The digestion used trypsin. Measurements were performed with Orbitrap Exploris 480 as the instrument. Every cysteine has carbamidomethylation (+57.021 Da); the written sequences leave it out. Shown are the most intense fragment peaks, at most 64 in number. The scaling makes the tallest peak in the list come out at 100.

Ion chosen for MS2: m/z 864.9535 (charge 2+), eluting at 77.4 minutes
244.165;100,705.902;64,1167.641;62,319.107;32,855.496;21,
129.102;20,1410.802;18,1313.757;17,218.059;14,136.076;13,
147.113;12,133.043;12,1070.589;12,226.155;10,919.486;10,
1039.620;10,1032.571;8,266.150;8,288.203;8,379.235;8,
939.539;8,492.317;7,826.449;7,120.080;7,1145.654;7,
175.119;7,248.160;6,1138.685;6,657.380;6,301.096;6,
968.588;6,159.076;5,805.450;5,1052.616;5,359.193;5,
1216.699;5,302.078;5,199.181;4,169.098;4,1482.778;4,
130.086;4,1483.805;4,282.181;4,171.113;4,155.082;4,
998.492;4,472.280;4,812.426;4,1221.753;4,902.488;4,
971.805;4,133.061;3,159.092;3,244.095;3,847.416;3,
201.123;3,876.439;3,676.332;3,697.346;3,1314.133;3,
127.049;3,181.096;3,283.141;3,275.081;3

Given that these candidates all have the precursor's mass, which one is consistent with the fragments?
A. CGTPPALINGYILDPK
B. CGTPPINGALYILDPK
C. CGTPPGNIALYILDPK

A (CGTPPALINGYILDPK).

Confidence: 0.99
Fragment annotation:
y2: 244.17
y13++: 705.90
b3: 319.11
y1-H2O: 129.10
y13: 1410.80
y12: 1313.76
b2: 218.06
immonium Y: 136.08
y1: 147.11
a1: 133.04
y2-H2O: 226.16
y8: 919.49
y9: 1032.57
PPA internal: 266.15
PPAL internal: 379.24
PPALI internal: 492.32
y10: 1145.65
y12++: 657.38
b3-H2O: 301.10
GT internal: 159.08
y7: 805.45
y3: 359.19
y11: 1216.70
PA internal: 169.10
y1-NH3: 130.09
PAL internal: 282.18
y4: 472.28
b7: 697.35